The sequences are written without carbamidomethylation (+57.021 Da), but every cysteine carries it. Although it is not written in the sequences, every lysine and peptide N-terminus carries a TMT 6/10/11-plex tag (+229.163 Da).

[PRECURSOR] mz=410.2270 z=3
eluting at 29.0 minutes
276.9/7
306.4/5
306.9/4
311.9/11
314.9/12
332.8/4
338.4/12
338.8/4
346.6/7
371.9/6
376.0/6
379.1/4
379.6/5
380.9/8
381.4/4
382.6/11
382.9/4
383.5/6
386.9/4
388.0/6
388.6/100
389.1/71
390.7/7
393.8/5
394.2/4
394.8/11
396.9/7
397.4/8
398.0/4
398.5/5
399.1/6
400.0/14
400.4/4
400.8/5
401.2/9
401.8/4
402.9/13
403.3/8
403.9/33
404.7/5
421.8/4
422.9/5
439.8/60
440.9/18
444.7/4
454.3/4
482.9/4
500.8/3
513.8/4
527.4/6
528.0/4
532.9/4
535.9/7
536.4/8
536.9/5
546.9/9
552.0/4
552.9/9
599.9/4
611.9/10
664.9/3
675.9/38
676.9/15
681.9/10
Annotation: y2 (311.9), y3 (439.8), y4 (552.9), y5 (681.9), b2 (400.0), b3 (546.9), b4 (675.9), b4²⁺ (338.4), b5²⁺ (394.8), parent-H2O³⁺ (403.9), y3+i (440.9), b4+i (676.9)
Proposed peptides:
- VAM(ox)EIQHR (fairly high)
Modifications: oxidation on M3
Elemental formula: C49[13C]4H90N15[15N]O15S
Mass error: -0.4 ppm
Matched intensity: 34%
Bond coverage: 5 of 7
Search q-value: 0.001
Neutral mass: 1227.659 Da
Stretches of unproven order: V1-A2, H7-R8

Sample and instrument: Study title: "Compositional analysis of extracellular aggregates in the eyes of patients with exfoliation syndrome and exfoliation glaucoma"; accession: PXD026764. This one is from Homo sapiens. Proteolysis was carried out with trypsin. The measurements used Orbitrap Fusion as the mass spectrometer and CID for fragmentation. Fragments were measured at unit resolution, so match them within 0.5 m/z.